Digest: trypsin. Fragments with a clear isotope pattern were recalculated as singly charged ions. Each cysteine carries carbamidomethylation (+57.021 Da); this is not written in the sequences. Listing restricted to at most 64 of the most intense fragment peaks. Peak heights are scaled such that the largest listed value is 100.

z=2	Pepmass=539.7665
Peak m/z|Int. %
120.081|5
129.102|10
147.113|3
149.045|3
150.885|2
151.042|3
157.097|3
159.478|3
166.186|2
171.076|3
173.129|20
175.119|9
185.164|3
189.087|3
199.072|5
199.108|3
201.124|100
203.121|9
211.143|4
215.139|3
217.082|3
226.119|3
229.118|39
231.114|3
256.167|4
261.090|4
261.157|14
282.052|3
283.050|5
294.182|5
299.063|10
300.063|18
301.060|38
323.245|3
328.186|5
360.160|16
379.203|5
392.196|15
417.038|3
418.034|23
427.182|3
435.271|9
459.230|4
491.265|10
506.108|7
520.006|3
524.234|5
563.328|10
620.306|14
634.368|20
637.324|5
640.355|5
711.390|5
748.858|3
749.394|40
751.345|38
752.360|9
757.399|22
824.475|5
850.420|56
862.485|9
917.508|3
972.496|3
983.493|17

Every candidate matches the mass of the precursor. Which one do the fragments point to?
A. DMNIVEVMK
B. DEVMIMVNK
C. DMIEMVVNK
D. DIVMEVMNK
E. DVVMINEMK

D
Number of matched b and y ions: 1 for A, 3 for B, 3 for C, 10 for D and 1 for E.

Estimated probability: 0.99
Matched peaks:
201.124	a2
850.420	y7
229.118	b2
751.345	y6
360.160	int(VME)
392.196	y3
261.157	y2
620.306	y5
129.102	y1-H2O
491.265	y4
203.121	int(VM-CO)
328.186	b3
459.230	b4
261.090	int(ME)
147.113	y1
231.114	int(VM)